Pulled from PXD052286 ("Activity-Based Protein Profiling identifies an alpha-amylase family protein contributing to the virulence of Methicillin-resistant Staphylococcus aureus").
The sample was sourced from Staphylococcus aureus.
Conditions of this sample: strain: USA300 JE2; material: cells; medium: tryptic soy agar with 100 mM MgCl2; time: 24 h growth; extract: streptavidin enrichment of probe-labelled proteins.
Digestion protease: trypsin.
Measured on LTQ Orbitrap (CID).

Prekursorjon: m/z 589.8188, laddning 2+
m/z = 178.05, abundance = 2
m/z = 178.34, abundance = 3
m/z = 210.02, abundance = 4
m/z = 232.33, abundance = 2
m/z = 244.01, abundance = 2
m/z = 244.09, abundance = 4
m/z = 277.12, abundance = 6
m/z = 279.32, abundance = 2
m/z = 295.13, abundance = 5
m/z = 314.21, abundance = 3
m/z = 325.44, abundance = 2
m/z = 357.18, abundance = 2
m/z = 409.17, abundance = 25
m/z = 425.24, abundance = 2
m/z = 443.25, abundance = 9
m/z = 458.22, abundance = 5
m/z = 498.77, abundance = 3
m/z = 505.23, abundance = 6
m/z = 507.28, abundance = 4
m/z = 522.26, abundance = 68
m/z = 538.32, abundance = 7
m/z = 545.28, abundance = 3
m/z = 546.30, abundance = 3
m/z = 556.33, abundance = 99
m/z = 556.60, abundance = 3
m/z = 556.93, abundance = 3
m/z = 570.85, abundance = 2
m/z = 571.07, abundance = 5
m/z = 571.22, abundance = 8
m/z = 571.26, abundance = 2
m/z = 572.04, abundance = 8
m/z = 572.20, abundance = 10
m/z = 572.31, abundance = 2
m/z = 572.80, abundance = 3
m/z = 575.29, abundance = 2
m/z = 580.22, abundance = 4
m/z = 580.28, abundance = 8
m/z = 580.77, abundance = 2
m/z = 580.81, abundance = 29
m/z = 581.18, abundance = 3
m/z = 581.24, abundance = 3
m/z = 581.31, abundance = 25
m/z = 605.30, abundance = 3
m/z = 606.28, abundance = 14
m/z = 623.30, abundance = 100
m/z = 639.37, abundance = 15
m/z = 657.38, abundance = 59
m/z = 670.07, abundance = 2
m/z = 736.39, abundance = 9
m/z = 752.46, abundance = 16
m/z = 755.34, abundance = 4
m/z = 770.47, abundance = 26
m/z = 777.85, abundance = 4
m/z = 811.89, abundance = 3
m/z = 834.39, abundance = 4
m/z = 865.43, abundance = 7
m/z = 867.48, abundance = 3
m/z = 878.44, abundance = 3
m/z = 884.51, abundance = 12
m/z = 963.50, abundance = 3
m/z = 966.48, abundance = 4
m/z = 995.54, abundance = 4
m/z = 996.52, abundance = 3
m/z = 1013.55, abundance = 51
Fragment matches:
- 244.09: int(NE)
- 277.12: y2-18
- 295.13: y2
- 314.21: b3
- 357.18: int(LNE)
- 409.17: y3
- 425.24: b4-18
- 443.25: b4
- 458.22: int(TLNE)
- 505.23: y4-17
- 522.26: y4
- 538.32: b5-18
- 556.33: b5
- 580.81: prec-18(2+)
- 581.31: prec-17(2+)
- 605.30: y5-18
- 606.28: y5-17
- 623.30: y5
- 639.37: b6-18
- 657.38: b6
- 736.39: y6
- 752.46: b7-18
- 770.47: b7
- 865.43: y7
- 867.48: b8-17
- 884.51: b8
- 966.48: y8
- 995.54: b9-18
- 996.52: b9-17
- 1013.55: b9
Candidate sequences:
1) IVTELTLNEF - very strong, 99%
PTMs: none | Molecular formula: C54H87N11O18 | Calculated mass: 1177.6231 Da | Bond coverage: 8 of 9 | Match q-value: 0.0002 | From protein: Poly(ribitol-phosphate) beta-N-acetylglucosaminyltransferase TarS (tarS, A0A0H3JPC6) | Species: Staphylococcus aureus | Neutral mass: 1177.623 Da | Peptide ends: one end was not made by the enzyme